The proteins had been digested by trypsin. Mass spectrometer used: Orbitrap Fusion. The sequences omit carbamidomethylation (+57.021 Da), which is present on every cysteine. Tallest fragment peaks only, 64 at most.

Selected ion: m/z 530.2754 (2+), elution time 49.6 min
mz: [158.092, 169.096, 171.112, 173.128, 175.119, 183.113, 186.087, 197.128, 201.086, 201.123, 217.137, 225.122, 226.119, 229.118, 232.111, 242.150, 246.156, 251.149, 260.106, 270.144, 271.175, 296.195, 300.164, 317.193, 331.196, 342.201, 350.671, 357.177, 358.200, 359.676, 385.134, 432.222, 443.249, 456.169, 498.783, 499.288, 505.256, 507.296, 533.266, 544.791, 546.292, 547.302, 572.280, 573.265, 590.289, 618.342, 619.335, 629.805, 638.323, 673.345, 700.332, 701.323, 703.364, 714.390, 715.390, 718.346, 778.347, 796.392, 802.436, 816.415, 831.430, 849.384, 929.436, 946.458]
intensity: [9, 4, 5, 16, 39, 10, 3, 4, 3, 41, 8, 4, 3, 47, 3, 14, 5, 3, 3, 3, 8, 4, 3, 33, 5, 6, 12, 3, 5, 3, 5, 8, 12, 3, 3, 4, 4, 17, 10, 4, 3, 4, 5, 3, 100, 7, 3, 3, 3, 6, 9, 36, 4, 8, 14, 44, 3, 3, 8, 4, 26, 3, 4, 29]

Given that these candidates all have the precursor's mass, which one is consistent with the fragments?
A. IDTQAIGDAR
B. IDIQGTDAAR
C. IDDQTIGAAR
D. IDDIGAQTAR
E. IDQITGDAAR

Answer: B

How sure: high
Peak annotations: 175.119 [y1], 246.156 [y2], 317.193 [y3], 432.222 [y4], 533.266 [y5], 590.289 [y6], 718.346 [y7], 359.676 [y7 2+], 831.430 [y8], 946.458 [y9], 229.118 [b2], 342.201 [b3], 158.092 [y1-NH3], 300.164 [y3-NH3], 572.280 [y6-H2O], 573.265 [y6-NH3], 700.332 [y7-H2O], 701.323 [y7-NH3], 350.671 [y7-H2O 2+], 929.436 [y9-NH3], 201.123 [a2], 186.087 [int(QG)], 242.150 [int(IQ)], 357.177 [int(DIQ)]